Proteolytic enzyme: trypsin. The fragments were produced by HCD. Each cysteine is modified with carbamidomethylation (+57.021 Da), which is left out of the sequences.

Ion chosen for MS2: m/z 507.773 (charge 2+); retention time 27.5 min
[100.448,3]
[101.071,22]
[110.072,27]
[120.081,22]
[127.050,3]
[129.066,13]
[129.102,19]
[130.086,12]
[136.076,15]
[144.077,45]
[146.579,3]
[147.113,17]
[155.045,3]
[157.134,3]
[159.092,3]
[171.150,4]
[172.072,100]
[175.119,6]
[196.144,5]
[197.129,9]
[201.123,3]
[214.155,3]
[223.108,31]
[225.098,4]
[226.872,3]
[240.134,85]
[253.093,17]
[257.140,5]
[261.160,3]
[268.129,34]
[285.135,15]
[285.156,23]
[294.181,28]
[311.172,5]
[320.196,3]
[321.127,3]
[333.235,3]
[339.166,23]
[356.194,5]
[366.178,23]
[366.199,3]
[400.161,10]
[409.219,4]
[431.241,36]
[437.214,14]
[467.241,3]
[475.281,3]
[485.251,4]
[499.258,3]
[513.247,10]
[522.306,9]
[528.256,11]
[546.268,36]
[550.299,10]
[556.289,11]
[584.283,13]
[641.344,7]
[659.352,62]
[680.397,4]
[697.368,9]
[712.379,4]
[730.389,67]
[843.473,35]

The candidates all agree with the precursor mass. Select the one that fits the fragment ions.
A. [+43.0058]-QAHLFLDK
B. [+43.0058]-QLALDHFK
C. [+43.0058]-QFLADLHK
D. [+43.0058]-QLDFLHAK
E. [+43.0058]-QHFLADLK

B. Matches among the b and y ions: 3 for A, 10 for B, 3 for C, 5 for D and 3 for E.

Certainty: 85%
Fragment matches: 101.07 -> immonium Q, 110.07 -> immonium H, 120.08 -> immonium F, 129.10 -> y1-H2O, 130.09 -> y1-NH3, 144.08 -> a1, 147.11 -> y1, 172.07 -> b1, 225.10 -> DH-CO internal, 253.09 -> DH internal, 257.14 -> HF-CO internal, 268.13 -> b2-NH3, 285.14 -> HF internal, 285.16 -> b2, 294.18 -> y2, 339.17 -> b3-NH3, 356.19 -> b3, 366.18 -> LDH internal, 400.16 -> DHF internal, 431.24 -> y3, 437.21 -> ALDH internal, 499.26 -> prec-NH3^2, 513.25 -> LDHF internal, 528.26 -> y4-H2O, 546.27 -> y4, 641.34 -> y5-H2O, 659.35 -> y5, 712.38 -> y6-H2O, 730.39 -> y6, 843.47 -> y7